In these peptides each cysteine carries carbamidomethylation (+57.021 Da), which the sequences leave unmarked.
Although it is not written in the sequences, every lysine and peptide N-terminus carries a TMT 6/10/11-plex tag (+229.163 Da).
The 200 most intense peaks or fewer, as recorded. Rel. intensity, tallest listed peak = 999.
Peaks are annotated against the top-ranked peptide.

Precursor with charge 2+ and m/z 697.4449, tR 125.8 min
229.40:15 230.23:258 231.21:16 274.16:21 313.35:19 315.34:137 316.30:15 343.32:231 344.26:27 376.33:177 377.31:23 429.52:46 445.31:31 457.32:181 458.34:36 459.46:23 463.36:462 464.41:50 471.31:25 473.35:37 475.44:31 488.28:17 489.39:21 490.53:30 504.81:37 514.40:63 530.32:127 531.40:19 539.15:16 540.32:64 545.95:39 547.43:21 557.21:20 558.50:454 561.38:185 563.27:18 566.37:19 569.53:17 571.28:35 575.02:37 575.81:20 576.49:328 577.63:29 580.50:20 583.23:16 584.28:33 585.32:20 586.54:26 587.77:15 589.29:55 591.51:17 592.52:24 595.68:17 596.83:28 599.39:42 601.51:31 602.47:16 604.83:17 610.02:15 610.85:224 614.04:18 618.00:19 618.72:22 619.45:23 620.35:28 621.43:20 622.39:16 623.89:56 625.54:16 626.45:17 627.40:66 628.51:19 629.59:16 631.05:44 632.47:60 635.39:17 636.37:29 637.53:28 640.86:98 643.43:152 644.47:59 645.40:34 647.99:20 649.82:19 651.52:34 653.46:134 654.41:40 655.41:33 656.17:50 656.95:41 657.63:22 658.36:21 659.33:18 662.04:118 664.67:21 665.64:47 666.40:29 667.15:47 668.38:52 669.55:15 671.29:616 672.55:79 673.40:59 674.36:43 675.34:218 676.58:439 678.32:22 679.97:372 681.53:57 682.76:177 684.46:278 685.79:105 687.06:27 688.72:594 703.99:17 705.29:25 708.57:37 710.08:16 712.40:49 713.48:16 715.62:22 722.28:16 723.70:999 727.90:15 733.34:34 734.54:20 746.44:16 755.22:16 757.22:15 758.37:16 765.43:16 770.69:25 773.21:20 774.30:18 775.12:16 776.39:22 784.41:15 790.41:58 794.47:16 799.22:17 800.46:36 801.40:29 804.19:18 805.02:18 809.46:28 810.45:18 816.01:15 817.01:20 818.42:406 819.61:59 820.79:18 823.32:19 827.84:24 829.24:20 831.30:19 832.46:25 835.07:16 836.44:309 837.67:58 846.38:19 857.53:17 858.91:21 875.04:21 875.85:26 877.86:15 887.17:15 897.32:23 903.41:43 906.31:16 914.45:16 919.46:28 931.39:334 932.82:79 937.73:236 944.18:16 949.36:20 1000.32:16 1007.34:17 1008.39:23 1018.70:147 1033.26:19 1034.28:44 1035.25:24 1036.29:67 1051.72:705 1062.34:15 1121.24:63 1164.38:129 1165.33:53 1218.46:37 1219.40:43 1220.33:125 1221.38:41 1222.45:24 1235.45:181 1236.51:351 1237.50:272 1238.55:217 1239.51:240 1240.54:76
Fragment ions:
- a1, 315.34
- b1, 343.32
- y1, 376.33
- y1 M+1, 377.31
- b2, 457.32
- b2 M+1, 458.34
- y2, 463.36
- y2 M+1, 464.41
- a3, 530.32
- b3-H2O, 540.32
- b3, 558.50
- y3, 576.49
- y3 M+1, 577.63
- a4, 643.43
- b4-H2O, 653.46
- b4, 671.29
- p-H2O^2+, 688.72
- y4, 723.70
- b5, 818.42
- y5, 836.44
- b6, 931.39
- y6, 937.73
- b7, 1018.70
- y7, 1051.72
Best hit: INTIFISK (0.99)
Mods: only the fixed ones; Formula: C60[13C]8H114N12[15N]2O16; Cleavages seen: 7 of 7; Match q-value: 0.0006; Species: Homo sapiens; Precursor neutral mass: 1392.875 Da; Order not fixed by the main ion series: none

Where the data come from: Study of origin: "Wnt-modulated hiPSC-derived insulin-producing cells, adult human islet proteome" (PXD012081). The sample was taken from Homo sapiens. Sample details: run type: fraction series; material: hiPSC-derived pancreatic endocrine cells and adult pancreatic islets (mixed in TMT pool); extract: basic pH reversed-phase peptide fraction. Proteolytic enzyme: trypsin. Spectra from Orbitrap Fusion, fragmentation method CID. Fragment tolerance: 0.5 m/z.